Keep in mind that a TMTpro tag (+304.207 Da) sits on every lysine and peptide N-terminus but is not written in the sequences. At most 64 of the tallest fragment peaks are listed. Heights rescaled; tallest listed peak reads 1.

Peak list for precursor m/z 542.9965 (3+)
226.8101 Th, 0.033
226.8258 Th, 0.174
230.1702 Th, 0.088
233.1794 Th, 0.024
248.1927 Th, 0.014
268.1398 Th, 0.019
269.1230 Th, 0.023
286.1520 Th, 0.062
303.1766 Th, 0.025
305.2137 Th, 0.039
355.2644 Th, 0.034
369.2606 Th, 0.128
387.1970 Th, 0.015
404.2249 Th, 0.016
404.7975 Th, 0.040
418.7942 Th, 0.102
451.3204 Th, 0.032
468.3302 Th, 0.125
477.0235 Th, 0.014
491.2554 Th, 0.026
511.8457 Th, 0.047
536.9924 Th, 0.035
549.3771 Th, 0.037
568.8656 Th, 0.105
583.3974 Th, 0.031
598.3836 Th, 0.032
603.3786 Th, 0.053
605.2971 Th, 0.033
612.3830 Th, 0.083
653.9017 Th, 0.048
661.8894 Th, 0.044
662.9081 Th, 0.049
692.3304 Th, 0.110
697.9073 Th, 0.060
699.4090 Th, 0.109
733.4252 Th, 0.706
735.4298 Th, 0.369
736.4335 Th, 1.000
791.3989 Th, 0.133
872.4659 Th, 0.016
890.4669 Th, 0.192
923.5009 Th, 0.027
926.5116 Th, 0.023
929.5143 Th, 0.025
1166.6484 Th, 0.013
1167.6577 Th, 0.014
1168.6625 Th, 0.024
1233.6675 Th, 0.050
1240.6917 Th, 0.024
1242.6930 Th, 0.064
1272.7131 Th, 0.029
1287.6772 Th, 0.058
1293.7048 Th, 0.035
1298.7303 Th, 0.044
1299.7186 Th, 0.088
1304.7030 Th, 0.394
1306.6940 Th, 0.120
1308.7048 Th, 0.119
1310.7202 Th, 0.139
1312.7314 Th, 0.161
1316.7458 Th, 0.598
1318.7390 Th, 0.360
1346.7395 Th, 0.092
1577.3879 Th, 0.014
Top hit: KVVSNSTQR (near certain)
Chemical formula: C57[13C]14H125N17[15N]4O21
Theoretical neutral mass: 1625.9710 Da
Bond coverage: 7 of 8
Protein match: Cyclic nucleotide-binding domain-containing protein (Bd3374, Q6MI06)
Observed mass: 1625.968 Da
Stretches of unproven order: Q8-R9
Ions assigned: 890.4669 -> y8 | 791.3989 -> y7 | 369.2606 -> b1^2 | 468.3302 -> b3^2 | 692.3304 -> y6 | 568.8656 -> b5^2 | 418.7942 -> b2^2 | 612.3830 -> b6^2 | 286.1520 -> y2-17 | 603.3786 -> b6-18^2 | 662.9081 -> b7^2 | 653.9017 -> b7-18^2 | 511.8457 -> b4^2 | 305.2137 -> whole tag | 536.9924 -> p-18^3 | 605.2971 -> y5 | 491.2554 -> y4 | 303.1766 -> y2 | 404.2249 -> y3 | 387.1970 -> y3-17

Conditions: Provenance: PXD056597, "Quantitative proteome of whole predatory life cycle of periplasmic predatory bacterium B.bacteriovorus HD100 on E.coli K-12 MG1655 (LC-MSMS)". Taxon: Bdellovibrio bacteriovorus HD100. Conditions of this sample: strain: HD100 and K-12 MG1655; material: cell pellet; genotype: wild type; medium: Ca/HEPES buffer. Digestion: trypsin. Acquisition was done on Orbitrap Fusion Lumos.